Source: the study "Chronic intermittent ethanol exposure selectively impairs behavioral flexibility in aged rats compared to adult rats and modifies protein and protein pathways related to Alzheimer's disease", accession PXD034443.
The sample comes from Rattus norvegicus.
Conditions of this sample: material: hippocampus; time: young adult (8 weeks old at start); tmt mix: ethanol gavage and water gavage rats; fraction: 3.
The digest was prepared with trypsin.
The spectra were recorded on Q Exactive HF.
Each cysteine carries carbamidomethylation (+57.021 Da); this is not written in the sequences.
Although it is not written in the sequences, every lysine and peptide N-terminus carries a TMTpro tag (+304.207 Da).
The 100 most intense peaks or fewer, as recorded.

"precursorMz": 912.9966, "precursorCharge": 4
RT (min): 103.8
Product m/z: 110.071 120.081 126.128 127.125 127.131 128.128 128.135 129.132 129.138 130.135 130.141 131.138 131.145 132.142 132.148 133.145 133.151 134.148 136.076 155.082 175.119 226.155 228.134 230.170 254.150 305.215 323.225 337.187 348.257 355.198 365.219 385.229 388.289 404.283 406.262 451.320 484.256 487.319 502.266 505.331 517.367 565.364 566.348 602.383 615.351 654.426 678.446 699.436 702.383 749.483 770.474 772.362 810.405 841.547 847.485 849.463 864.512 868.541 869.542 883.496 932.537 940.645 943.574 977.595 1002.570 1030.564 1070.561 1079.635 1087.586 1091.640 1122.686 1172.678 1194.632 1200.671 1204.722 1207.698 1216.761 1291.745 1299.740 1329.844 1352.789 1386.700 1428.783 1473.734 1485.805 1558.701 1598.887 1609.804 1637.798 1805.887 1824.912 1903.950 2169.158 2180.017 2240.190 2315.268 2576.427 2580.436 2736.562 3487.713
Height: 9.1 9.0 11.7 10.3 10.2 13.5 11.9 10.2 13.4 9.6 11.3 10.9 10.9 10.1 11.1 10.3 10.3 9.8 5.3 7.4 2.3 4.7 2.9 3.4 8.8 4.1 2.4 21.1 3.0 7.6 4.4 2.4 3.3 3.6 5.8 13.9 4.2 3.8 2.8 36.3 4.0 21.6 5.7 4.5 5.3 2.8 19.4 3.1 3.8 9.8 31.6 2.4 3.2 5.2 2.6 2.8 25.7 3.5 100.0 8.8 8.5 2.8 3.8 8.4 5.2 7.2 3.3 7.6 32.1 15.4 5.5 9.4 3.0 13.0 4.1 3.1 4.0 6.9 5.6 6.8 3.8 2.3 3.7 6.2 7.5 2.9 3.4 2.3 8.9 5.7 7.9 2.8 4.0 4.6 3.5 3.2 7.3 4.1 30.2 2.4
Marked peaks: 120.08 immonium F, 126.13 reporter ion, 127.13 reporter ion, 127.13 reporter ion, 128.13 reporter ion, 128.14 reporter ion, 129.13 reporter ion, 129.14 reporter ion, 130.14 reporter ion, 130.14 reporter ion, 131.14 reporter ion, 131.15 reporter ion, 132.14 reporter ion, 132.15 reporter ion, 133.15 reporter ion, 133.15 reporter ion, 134.15 reporter ion, 155.08 int PG, 228.13 int IN, 254.15 int VPG, 305.22 whole tag, 355.20 int PGVT, 365.22 int VPPA, 406.26 b1, 451.32 y1, 487.32 b2-H2O, 502.27 int PGVTF, 505.33 b2, 565.36 y2, 602.38 b3, 615.35 int PGVTFL, 678.45 y3, 699.44 b4, 749.48 y4, 770.47 b5, 841.55 a6, 847.49 y5-NH3, 864.51 y5, 869.54 b6, 977.60 y6, 1091.64 y7, 1122.69 b9, 1204.72 y8, 1291.75 y9, 1352.79 b11-H2O
Best hit: TVPPAVPGVTFLSGGQSEEEASINLN[Deamidated]AINK
Match confidence: very high
Lower-ranked matches: -
Calculated monoisotopic mass: 3647.9544 Da
Error: +0.8 ppm
Share of listed intensity explained: 63%
Neutral mass: 3647.957 Da